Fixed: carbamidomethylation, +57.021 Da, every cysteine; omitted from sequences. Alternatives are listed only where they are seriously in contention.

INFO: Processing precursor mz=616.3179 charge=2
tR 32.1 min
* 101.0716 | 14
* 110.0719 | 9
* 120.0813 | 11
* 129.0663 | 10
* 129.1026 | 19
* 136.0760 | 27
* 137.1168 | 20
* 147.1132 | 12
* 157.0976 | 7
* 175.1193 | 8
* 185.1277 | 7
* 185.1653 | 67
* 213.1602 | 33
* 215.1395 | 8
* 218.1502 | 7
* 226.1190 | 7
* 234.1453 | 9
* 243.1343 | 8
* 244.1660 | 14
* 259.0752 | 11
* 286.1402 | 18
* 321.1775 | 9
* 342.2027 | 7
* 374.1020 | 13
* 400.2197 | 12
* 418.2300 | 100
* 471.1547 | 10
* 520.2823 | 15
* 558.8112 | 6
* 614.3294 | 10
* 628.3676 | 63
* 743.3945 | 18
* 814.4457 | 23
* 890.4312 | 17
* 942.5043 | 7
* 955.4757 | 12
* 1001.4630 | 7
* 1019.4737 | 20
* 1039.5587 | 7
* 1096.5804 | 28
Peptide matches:
1. VLEM[+15.9949]DPLPSSK	0.99
Calculated mass: 1230.6166 Da
Precursor mass error: +3.8 ppm
Matched intensity: 59%
Backbone bonds with an ion: 8 of 10
From protein: Spermatid perinuclear RNA-binding protein (STRBP, Q96SI9)
Protein's organism: Homo sapiens
Neutral mass: 1230.621 Da
Order not shown by the fragments: V1-L2, P6-L7
Fragment matches:
y1+ +K 147.1132
y2+ +S 234.1453
y3+ +S 321.1775
y4+ +P 418.2300
y6+ +PL 628.3676
y7+ +D 743.3945
y8+ +M[+15.9949] 890.4312
y9+ +E 1019.4737
b2+ +VL 213.1602
b3+ +E 342.2027
y1-H2O+ 129.1026
y4-H2O+ 400.2197
y9-CH4SO+ 955.4757
y9-H2O+ 1001.4630
a2+ 185.1653
LE-CO internal 215.1395
LE internal 243.1343

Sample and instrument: The sample material stems from Homo sapiens. Protein digestion was performed with trypsin. Fragmentation by HCD.